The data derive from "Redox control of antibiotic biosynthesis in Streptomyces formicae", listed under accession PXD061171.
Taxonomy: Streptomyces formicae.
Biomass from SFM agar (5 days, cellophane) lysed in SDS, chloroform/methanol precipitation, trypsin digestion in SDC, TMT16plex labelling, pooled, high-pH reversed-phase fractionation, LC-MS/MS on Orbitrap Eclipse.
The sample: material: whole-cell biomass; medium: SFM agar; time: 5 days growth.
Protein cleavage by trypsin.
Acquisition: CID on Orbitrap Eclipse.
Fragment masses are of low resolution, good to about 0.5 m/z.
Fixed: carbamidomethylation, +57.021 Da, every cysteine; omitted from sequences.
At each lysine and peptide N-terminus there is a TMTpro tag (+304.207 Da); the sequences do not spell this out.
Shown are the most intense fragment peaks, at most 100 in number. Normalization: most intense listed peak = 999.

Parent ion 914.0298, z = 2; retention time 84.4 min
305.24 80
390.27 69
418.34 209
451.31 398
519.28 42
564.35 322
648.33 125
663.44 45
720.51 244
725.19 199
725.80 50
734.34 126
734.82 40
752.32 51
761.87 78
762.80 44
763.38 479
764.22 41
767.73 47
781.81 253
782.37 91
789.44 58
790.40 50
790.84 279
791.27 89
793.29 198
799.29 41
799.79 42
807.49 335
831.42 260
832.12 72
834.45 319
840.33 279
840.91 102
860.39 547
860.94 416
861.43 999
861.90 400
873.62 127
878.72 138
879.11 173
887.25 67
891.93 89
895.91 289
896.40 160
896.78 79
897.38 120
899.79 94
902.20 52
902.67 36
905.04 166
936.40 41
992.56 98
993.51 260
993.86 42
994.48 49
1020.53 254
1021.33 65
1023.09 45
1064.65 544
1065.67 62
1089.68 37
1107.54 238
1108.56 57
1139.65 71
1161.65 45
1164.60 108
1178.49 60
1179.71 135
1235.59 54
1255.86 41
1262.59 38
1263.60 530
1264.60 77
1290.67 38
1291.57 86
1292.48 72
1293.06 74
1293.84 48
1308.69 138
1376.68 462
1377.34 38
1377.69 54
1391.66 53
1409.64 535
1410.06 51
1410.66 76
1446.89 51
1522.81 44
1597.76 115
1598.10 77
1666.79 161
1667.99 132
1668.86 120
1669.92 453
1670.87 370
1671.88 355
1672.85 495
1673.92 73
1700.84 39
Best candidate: ITEDAWSGVLK, 99%
PTMs: only the fixed ones; Chemical formula: C71[13C]14H137N15[15N]4O24; Calculated monoisotopic mass: 1826.0435 Da; Precursor mass error: +0.8 ppm; Share of listed intensity explained: 41%; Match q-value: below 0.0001; Source protein: HTH marR-type domain-containing protein (KY5_7831, A0A291QMB7); Position in protein: 104-114; Residues whose order the peaks leave open: none
Labelled peaks:
- a(1), 390.27
- b(1), 418.34
- y(1), 451.31
- b(2), 519.28
- y(2), 564.35
- b(3), 648.33
- y(3), 663.44
- y(4), 720.51
- b(4), 763.38
- b(4) isotope, 764.22
- y(5)-H2O, 789.44
- y(5), 807.49
- b(5), 834.45
- precursor-H2O²⁺, 905.04
- y(6), 993.51
- b(6), 1020.53
- y(7), 1064.65
- y(7) isotope, 1065.67
- b(7), 1107.54
- b(7) isotope, 1108.56
- y(8)-H2O, 1161.65
- b(8), 1164.60
- y(8), 1179.71
- a(9), 1235.59
- b(9), 1263.60
- b(9) isotope, 1264.60
- y(9)-H2O, 1290.67
- y(9)-NH3, 1291.57
- y(9)-NH3 isotope, 1292.48
- y(9), 1308.69
- b(10), 1376.68
- y(10)-H2O, 1391.66
- y(10), 1409.64